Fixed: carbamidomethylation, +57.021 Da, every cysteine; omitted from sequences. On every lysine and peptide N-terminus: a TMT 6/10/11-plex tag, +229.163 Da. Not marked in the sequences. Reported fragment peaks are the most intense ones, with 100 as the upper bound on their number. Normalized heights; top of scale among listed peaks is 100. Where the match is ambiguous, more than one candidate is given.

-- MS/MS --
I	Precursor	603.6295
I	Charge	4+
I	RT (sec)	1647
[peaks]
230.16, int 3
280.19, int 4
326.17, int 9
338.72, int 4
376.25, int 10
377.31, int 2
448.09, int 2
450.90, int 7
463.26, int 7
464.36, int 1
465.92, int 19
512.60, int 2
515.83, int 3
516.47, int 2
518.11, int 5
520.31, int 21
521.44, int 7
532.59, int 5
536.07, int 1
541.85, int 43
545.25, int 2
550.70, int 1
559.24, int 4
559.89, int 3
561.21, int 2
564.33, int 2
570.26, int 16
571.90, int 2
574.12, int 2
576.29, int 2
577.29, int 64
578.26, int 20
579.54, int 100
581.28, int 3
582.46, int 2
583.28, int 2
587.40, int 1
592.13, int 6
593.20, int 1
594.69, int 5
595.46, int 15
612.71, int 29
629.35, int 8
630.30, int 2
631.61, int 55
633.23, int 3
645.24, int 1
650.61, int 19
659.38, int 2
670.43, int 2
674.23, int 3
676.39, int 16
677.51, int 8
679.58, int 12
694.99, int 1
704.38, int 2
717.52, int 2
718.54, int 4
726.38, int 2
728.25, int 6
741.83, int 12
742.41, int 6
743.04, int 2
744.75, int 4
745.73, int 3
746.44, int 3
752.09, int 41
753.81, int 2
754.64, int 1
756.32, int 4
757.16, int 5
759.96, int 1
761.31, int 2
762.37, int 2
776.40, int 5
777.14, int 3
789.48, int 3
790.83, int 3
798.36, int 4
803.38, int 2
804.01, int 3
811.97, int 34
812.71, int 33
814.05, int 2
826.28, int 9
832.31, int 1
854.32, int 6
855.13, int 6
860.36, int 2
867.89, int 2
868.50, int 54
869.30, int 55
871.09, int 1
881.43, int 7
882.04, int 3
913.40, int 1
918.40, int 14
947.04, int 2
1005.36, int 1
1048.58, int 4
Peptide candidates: {"ALKEPARPMVAIVGGSK": 0.99}
Modifications: only the fixed ones
Monoisotopic mass: 2410.4703 Da
Precursor mass error: +7.7 ppm
Backbone bonds with an ion: 6 of 16
Annotation: 579.54 = b12^3 | 577.29 = y4 | 631.61 = b14^3 | 868.50 = b12^2 | 541.85 = b11^3 | 811.97 = b11^2 | 612.71 = b13^3 or b7^2 | 520.31 = y3 | 578.26 = y4 isotope | 650.61 = b15^3 | 676.39 = y5 | 918.40 = b13^2 | 679.58 = b16^3 | 376.25 = y1 | 677.51 = y5 isotope | 521.44 = y3 isotope | 463.26 = y2 | 789.48 = y6 | 377.31 = y1 isotope | 464.36 = y2 isotope

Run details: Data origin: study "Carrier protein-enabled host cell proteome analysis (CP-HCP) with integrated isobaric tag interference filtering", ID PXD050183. This one is from Escherichia coli. Sample details: strain: DH5-alpha; material: cell lysate digest; medium: LB broth. The peptides result from digestion with trypsin. Tandem mass spectra were obtained on Orbitrap Fusion by means of CID fragmentation. Expect fragment mass errors of up to 0.5 m/z.